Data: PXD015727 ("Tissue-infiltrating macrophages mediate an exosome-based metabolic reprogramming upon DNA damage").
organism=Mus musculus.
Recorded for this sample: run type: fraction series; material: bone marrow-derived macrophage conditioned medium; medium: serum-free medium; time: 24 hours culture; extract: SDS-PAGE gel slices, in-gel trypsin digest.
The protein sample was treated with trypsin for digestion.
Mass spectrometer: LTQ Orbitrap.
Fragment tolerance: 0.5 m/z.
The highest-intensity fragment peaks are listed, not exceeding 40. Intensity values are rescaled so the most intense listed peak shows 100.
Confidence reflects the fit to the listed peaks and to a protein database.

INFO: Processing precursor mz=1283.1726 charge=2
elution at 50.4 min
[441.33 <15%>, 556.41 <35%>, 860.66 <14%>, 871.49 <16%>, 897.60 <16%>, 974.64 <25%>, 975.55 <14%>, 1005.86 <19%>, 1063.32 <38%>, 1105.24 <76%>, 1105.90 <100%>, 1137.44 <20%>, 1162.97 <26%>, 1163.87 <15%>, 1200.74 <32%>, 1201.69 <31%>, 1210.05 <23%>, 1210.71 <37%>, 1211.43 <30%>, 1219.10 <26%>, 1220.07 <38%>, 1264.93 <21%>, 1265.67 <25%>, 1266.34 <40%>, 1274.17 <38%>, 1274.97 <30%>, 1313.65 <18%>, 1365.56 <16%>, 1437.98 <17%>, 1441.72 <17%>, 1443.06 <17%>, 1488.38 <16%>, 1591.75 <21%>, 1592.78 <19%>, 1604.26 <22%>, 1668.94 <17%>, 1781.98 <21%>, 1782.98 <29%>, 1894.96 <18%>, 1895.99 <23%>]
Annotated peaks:
m/z 441.33: y3 +FFK
m/z 556.41: y4 +D
m/z 897.60: y7 +LLD
m/z 1105.24: y18^2
m/z 1162.97: y19^2 +D
m/z 860.66: b7
m/z 974.64: b8 +N
m/z 1200.74: b10 +PE
m/z 1313.65: b11 +L
m/z 1441.72: b12 +Q
m/z 1668.94: b14 +NL
m/z 1781.98: b15 +L
m/z 1005.86: b17^2 +LD
m/z 1063.32: b18^2 +D
m/z 1274.17: parent-18^2
m/z 975.55: b8 13C
Putative peptide: IKDAFERNPELQNLLLDDFFK - 99%
PTMs: none; Elemental formula: C118H181N29O35; Theoretical neutral mass: 2564.3275 Da; Precursor mass error: +1.2 ppm; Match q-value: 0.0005; From protein: 6-phosphogluconate dehydrogenase, decarboxylating (Pgd, Q9DCD0); Taxon: Mus musculus